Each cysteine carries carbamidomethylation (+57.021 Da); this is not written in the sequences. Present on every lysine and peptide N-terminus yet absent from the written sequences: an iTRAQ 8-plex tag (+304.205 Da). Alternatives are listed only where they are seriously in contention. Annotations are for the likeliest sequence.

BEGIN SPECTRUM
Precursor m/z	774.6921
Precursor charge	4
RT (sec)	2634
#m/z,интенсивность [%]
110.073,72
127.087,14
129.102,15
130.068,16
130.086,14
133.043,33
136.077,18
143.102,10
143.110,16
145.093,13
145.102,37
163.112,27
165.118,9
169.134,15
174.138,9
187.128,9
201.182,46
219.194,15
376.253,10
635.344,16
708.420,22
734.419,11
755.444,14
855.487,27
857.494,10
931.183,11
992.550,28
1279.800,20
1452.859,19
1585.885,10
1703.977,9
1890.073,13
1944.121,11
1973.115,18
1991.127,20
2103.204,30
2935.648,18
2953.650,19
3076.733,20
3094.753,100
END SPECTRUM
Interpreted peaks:
708.420 y(3)
855.487 y(4)
992.550 y(5)
376.253 b(1)
635.344 b(3)
734.419 b(4)
1279.800 b(6)
1890.073 b(13)
1991.127 b(14)
1973.115 b(14)-H2O
110.073 imm H
133.043 imm C(cam)
Sequences that fit:
* AVCVLKGDGPVQGTIHFEQK (probable)
Calculated monoisotopic mass: 3094.7366 Da | Share of listed intensity explained: 34% | Bond coverage: 9 of 19 | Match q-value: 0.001 | Neutral mass: 3094.739 Da

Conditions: Sample source (organism): Mus musculus. The sample was digested using trypsin. The instrument used was 5800 TOF/TOF.